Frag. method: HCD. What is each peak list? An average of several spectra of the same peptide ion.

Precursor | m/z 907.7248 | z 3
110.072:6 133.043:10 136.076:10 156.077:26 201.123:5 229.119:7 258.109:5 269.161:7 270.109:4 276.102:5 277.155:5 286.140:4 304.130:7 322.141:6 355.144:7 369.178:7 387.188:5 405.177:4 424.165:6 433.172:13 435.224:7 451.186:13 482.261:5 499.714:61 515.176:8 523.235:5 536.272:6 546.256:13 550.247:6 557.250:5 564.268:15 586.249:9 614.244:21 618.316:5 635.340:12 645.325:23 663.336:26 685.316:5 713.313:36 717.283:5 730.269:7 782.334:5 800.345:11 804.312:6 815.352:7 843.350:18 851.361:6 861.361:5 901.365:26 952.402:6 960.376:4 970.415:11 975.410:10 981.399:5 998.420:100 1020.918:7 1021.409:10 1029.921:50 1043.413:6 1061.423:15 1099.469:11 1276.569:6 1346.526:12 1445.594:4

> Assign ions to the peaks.
156.077 y1+ +H; 269.161 y2+ +L; 557.250 y4+ +C(cam)Q; 717.283 y5+ +C(cam); 804.312 y6+ +S; 901.365 y7+ +P; 451.186 y7++; 998.420 y8+ +P; 499.714 y8++; 1099.469 y9+ +T; 1346.526 y11+ +SC(cam); 1445.594 y12+ +V; 981.399 y16++; 1029.921 y17++ +P; 229.119 b2+ +VE; 286.140 b3+ +G; 387.188 b4+ +T; 550.247 b5+ +Y; 663.336 b6+ +L; 1276.569 b11+; 1020.918 y17-H2O++; 1021.409 y17-NH3++; 369.178 b4-H2O+; 645.325 b6-H2O+; 201.123 a2+; 635.340 a6+; 277.155 internal-YL; 304.130 internal-GTY-H2O; 322.141 internal-GTY; 355.144 internal-PPC(cam); 435.224 internal-GTYL; 515.176 internal-PPC(cam)C(cam); 614.244 internal-PPC(cam)C(cam)V; 713.313 internal-PPC(cam)C(cam)VV; 730.269 internal-PPSC(cam)C(cam)Q; 110.072 imm. H; 133.043 imm. C(cam); 136.076 imm. Y

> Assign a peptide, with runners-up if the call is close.
VEGTYLPPC(cam)C(cam)VVSC(cam)TPPSC(cam)C(cam)QLH (confidence 0.99)